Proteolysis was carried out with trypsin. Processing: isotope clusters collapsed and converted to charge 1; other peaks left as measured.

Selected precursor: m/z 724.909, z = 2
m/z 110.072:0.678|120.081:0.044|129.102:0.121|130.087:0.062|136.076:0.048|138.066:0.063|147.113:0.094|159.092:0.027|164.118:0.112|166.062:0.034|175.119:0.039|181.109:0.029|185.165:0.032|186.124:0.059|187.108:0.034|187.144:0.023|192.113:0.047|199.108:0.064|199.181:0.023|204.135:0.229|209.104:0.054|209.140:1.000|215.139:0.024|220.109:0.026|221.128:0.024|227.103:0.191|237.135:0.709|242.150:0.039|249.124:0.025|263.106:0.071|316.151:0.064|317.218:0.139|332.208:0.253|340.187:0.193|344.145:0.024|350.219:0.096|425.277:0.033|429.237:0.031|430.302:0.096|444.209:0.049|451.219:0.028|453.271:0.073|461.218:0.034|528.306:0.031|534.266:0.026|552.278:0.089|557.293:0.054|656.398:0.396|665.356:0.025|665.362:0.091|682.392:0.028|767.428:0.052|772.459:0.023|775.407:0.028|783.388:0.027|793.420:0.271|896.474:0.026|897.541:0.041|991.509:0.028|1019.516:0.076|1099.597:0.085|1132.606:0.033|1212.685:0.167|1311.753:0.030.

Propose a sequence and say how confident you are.
HVISDLQPELLGK, almost certain

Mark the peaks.
147.11: y1, 204.14: y2, 317.22: y3, 430.30: y4, 656.40: y6, 897.54: y8, 1099.60: y10, 1212.69: y11, 1311.75: y12, 237.14: b2, 350.22: b3, 552.28: b5, 665.36: b6, 793.42: b7, 1019.52: b9, 1132.61: b10, 129.10: y1-H2O, 130.09: y1-NH3, 186.12: y2-H2O, 187.11: y2-NH3, 767.43: y7-NH3, 332.21: b3-H2O, 534.27: b5-H2O, 775.41: b7-H2O, 209.14: a2, 199.11: int. PE-CO, 227.10: int. PE, 242.15: int. LQ, 316.15: int. ISD, 340.19: int. PEL, 429.24: int. ISDL, 444.21: int. SDLQ, 453.27: int. PELL, 110.07: immonium H

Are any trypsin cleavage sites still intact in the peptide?
Missed cleavages: none.

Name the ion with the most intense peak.
The identity of the m/z 209.140 peak is a2: the first 2 residues (HV), charge 1+, minus CO.

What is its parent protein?
SFRICE_001936 (SFRICE_001936, A0A2H1WIL2, Spodoptera frugiperda), residues 299 to 311; it is shared, with other genes numbering 1.

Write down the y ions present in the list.
y1, y2, y3, y4, y6, y8, y10, y11 and y12.